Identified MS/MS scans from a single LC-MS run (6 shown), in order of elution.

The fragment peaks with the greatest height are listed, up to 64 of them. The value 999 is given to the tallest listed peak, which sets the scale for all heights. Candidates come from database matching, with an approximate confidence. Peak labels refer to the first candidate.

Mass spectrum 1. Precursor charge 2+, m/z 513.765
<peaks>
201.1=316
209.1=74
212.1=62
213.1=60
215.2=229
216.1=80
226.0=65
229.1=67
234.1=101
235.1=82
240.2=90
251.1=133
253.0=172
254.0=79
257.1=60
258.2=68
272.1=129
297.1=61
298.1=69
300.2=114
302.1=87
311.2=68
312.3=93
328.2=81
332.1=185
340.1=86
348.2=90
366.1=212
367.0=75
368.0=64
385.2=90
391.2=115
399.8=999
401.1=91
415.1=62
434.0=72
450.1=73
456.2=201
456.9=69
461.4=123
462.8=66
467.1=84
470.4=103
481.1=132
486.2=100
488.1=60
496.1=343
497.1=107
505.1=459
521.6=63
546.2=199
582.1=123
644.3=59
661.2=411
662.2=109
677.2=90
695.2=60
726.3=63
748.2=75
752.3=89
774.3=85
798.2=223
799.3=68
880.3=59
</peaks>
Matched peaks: 332.1 = y3 +GQK | 546.2 = y5 +TL | 661.2 = y6 +D | 798.2 = y7 +H | 399.8 = y7++ | 456.2 = y8++ +L | 229.1 = b2 +DL | 366.1 = b3 +H | 481.1 = b4 +D | 582.1 = b5 +T | 695.2 = b6 +L | 752.3 = b7 +G | 880.3 = b8 +Q | 257.1 = y2-H2O | 644.3 = y6-NH3 | 677.2 = b6-H2O | 201.1 = a2 | 348.2 = b6++ or b3-H2O | 367.0 = b3 M+1 | 662.2 = y6 M+1 | 799.3 = y7 M+1
Candidates, best first: {"DLHDTLGQK": "99%"}
Chemical formula: C43H71N13O16
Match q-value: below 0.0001

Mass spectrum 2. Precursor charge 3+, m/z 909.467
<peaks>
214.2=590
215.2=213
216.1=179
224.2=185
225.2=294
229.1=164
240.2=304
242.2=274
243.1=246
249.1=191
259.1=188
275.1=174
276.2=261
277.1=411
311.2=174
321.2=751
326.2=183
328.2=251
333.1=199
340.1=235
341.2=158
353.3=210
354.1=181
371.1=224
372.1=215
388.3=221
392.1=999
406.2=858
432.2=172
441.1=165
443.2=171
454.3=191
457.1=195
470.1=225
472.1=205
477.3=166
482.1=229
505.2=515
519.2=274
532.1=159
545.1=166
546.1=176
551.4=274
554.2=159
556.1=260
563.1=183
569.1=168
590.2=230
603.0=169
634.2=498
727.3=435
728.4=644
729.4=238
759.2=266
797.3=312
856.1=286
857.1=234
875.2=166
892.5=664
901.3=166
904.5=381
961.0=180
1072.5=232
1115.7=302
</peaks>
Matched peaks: 275.1 = y2 +KK | 388.3 = y3 +L | 727.3 = y6 +PNQ | 603.0 = y10++ | 242.2 = b2 +QL | 371.1 = b3 +E | 224.2 = b2-H2O | 225.2 = b2-NH3 | 353.3 = b3-H2O | 214.2 = a2
Candidates, best first: {"QLEQSGFQVTVSSMSDFKPNQLKK": "90%"}
Chemical formula: C119H192N32O39S
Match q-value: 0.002

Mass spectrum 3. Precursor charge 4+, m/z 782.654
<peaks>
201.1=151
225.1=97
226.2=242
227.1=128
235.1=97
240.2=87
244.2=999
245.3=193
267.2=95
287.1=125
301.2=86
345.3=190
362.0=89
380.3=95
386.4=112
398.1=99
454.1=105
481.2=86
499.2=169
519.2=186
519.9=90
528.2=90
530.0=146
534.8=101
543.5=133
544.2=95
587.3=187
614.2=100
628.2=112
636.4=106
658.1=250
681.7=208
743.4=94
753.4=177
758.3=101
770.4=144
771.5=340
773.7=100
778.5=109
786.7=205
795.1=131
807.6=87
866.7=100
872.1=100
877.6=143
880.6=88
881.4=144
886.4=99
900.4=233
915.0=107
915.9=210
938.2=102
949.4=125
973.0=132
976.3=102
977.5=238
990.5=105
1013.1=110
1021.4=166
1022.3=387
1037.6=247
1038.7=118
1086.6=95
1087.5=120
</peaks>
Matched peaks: 244.2 = y2 +PK | 345.3 = y3 +T | 587.3 = y6 +GNA | 771.5 = y8 +IA | 900.4 = y9 +E | 1037.6 = y10 +H | 795.1 = y14++ | 973.0 = y18++ | 201.1 = b2 +VT | 499.2 = b5 +GKL | 614.2 = b6 +D | 949.4 = b9 +FTS | 1086.6 = b10 +H | 770.4 = b15++ | 915.9 = b17++ +YQ | 753.4 = y8-H2O | 240.2 = b3-H2O | 481.2 = b5-H2O | 386.4 = y8++ or b4 | 743.4 = b7-H2O or b20+++ | 778.5 = prec-H2O++++ | 1038.7 = y10 M+1
Candidates, best first: {"VTGKLDFTSHPALGDYQFLHEIAGNATPK": "99%"}
Chemical formula: C142H215N37O43
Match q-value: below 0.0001

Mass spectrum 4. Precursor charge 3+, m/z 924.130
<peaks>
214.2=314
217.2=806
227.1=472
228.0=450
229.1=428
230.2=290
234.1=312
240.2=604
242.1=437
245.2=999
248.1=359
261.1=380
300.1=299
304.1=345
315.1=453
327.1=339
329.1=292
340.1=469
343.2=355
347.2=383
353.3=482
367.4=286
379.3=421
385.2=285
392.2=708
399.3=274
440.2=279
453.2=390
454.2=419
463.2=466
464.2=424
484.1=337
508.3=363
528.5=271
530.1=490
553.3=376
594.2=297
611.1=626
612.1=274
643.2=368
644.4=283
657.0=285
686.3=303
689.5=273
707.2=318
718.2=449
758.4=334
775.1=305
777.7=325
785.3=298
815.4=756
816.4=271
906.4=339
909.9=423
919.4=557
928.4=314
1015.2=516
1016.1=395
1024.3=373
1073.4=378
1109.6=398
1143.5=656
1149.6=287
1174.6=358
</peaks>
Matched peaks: 248.1 = y2 +TK | 718.2 = y6 | 530.1 = b5 | 919.4 = b8 +YLL | 300.1 = a3
Candidates, best first: {"LVDSDYLLPAALGGFTNGM[+15.9949]TPLEMTK": "90%"}
Chemical formula: C123H196N28O40S2
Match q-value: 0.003

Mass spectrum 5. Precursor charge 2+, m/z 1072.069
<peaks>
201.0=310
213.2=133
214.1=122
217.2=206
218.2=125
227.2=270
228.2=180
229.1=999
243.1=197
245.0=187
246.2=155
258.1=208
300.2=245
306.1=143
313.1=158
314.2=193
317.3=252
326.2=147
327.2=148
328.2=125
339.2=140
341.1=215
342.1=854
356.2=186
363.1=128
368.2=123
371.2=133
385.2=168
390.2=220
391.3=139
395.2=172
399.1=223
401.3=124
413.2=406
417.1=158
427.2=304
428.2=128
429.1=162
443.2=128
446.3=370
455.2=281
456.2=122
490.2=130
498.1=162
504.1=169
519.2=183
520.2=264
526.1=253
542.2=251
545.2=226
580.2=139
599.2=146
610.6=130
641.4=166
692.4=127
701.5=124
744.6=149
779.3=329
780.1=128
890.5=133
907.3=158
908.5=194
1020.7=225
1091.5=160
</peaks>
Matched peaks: 317.3 = y3 +AVK | 446.3 = y4 +E | 545.2 = y5 +V | 692.4 = y6 +F | 779.3 = y7 +S | 907.3 = y8 +Q | 1020.7 = y9 +L | 1091.5 = y10 +A | 229.1 = b2 +VE | 342.1 = b3 +I | 455.2 = b4 +L | 526.1 = b5 +A | 300.2 = y3-NH3 | 201.0 = a2 | 314.2 = a3 | 427.2 = a4
Candidates, best first: {"VEILAEGPENALQSFVEAVK": "99%"}
Chemical formula: C96H155N23O32
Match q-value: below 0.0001

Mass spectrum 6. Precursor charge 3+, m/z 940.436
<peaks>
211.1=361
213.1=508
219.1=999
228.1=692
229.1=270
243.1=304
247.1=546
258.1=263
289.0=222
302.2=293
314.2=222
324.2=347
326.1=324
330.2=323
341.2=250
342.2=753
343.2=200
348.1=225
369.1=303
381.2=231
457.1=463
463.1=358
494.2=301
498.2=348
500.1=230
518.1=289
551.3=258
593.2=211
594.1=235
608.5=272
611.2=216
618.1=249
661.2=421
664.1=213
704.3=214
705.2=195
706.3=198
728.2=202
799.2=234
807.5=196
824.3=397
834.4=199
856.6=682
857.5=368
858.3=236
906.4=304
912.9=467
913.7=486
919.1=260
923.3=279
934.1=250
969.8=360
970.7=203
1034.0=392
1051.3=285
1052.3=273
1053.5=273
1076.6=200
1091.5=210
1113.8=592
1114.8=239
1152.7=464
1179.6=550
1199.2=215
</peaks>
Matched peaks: 661.2 = y7 | 824.3 = y8 +Y | 923.3 = y9 +V | 728.2 = y13++ | 799.2 = y15++ +AA | 856.6 = y16++ +D | 912.9 = y17++ +I | 969.8 = y18++ +L | 1034.0 = y19++ +Q | 1113.8 = y20++ +C[+57.0215] | 247.1 = b2 +DM | 348.1 = b3 +T | 463.1 = b4 +D | 594.1 = b5 +M | 258.1 = y2-NH3 | 219.1 = a2
Candidates, best first: {"DMTDMC[+57.0215]QLIDAADRIFVYGSGNAQK": "99%"}
Chemical formula: C118H187N33O41S3
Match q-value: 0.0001

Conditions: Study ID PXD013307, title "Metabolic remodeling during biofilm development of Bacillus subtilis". The sample was obtained from Bacillus subtilis subsp. subtilis NCIB 3610 = ATCC 6051 = DSM 10. Cell pellets lysed in 6 M guanidine HCl with heating, methanol precipitation, reduction/alkylation (TCEP/CAA) in urea, overnight trypsin digestion, Strata-X desalting; peptides analysed by nanoLC-MS/MS on Orbitrap instruments. Conditions of this sample: strain: NCIB 3610; material: pellicle biofilm cells; time: 28 h. Proteins were digested with trypsin. Dissociation method: HCD. Low-resolution MS/MS; allow 0.5 m/z on fragment masses.